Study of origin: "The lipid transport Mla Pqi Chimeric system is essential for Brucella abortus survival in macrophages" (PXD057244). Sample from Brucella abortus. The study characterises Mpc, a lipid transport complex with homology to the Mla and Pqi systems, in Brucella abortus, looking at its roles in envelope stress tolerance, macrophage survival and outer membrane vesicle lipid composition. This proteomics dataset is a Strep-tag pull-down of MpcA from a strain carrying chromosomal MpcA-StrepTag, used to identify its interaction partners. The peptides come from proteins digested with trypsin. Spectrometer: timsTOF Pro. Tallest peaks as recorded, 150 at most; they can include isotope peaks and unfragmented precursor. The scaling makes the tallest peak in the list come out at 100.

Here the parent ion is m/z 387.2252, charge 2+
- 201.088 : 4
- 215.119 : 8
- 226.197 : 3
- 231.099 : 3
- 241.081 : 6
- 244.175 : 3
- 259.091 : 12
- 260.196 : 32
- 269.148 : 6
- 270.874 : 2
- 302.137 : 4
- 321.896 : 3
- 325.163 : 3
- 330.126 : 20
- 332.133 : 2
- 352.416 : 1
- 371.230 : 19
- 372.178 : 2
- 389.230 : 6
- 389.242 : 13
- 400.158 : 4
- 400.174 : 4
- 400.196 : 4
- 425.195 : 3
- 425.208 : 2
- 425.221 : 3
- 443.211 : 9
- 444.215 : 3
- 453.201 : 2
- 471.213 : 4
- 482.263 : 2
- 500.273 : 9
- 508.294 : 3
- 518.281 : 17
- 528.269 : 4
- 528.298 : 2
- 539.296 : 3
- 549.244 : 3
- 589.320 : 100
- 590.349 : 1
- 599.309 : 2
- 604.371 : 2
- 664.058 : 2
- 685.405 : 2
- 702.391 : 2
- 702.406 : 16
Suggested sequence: ALAEELK, probability 75%; ALAEEIK, probability 20%
Ion assignments under the best match: 260.20 -> y2+, 389.24 -> y3+, 518.28 -> y4+, 589.32 -> y5+, 702.41 -> y6+, 371.23 -> y3-H2O+, 500.27 -> y4-H2O+, 201.09 -> internal-AE, 231.10 -> internal-EE-CO, 241.08 -> internal-EE-H2O, 259.09 -> internal-EE, 372.18 -> internal-EEL, 443.21 -> internal-LAEE, 444.22 -> internal-LAEE isotope